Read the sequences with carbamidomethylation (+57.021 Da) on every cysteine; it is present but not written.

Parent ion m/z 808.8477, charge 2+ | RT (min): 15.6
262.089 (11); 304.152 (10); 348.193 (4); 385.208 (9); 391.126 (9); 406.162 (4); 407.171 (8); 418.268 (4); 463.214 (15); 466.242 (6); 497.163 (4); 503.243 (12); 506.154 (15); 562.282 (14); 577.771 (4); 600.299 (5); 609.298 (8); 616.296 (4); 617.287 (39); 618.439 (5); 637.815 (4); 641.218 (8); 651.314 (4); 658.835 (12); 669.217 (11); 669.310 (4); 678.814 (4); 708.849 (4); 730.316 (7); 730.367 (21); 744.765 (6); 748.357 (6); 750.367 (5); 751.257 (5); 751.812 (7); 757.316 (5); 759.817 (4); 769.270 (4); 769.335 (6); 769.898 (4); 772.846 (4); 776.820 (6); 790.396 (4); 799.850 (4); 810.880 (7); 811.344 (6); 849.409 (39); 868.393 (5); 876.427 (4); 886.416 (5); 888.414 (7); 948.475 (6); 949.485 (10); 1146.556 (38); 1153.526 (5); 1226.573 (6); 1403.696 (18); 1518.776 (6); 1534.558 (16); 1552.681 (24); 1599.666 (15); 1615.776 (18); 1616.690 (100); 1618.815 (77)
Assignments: y_4 (463.214), y_5 +V (562.282), y_6 +W (748.357), y_7 +T (849.409), y_8 +V (948.475), y_10 +DY (1226.573), b_2 +NM[Oxidation] (262.089), b_3 +E (391.126), b_4 +D (506.154), b_5 +Y (669.217), y_11-H2O++ (669.310), b_6-NH3 (751.257), a_5 (641.218), precursor-H2O++ (799.850), precursor (1616.690)
Candidate peptides:
* NM[Oxidation]EDYVTWVDNSK (prob. 0.99)
PTMs: oxidation on M2 | Chemical formula: C69H101N17O26S | Calculated mass: 1615.6824 Da | Error: -1.0 ppm | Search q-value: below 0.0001 | Organism: Saccharomyces cerevisiae | Measured neutral mass: 1615.681 Da | Order not fixed by the main ion series: N1-M2, D10-K13

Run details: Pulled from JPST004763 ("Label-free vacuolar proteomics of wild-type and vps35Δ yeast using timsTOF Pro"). Biological source: Saccharomyces cerevisiae. Vacuoles were isolated from wild-type and vps35 deletion Saccharomyces cerevisiae grown to stationary phase and analysed by label-free proteomics. The aim was to identify retromer cargoes that accumulate in vacuoles when the retromer subunit Vps35 is missing. Experimental condition: strain: BY4741; material: isolated vacuoles; genotype: wild type; time: stationary phase. Enzyme: trypsin. Acquired on timsTOF Pro.